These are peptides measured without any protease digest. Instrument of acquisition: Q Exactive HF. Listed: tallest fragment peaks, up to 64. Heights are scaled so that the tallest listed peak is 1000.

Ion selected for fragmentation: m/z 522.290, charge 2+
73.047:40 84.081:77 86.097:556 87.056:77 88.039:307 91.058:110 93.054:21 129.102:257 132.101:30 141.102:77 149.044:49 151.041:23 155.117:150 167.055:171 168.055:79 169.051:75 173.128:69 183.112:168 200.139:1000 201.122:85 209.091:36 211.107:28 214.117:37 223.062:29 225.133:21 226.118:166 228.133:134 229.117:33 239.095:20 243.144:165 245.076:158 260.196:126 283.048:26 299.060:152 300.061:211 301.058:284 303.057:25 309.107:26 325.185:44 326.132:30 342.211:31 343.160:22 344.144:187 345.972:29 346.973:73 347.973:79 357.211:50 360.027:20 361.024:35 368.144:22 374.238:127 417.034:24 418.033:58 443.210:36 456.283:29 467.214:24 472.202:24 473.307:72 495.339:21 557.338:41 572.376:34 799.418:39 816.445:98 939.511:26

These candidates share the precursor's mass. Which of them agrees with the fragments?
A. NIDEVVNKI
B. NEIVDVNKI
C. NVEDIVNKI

Candidate A: NIDEVVNKI. Matches (b and y ions) = 9 for A, 4 for B and 6 for C.

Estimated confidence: very strong
Labelled peaks: 200.139 [a2+] | 86.097 [Imm-L/I] | 88.039 [Imm-D] | 344.144 [int. DEV] | 228.133 [b2+] | 374.238 [y3+] | 260.196 [y2+] | 816.445 [y7+] | 84.081 [Imm-K-NH3] | 87.056 [a1+] | 473.307 [y4+] | 357.211 [y3-NH3+] | 799.418 [y7-NH3+] | 443.210 [int. DEVV] | 572.376 [y5+] | 342.211 [int. VNK] | 132.101 [y1+] | 326.132 [b3-NH3+] | 456.283 [y4-NH3+] | 211.107 [b2-NH3+] | 472.202 [b4+] | 343.160 [b3+]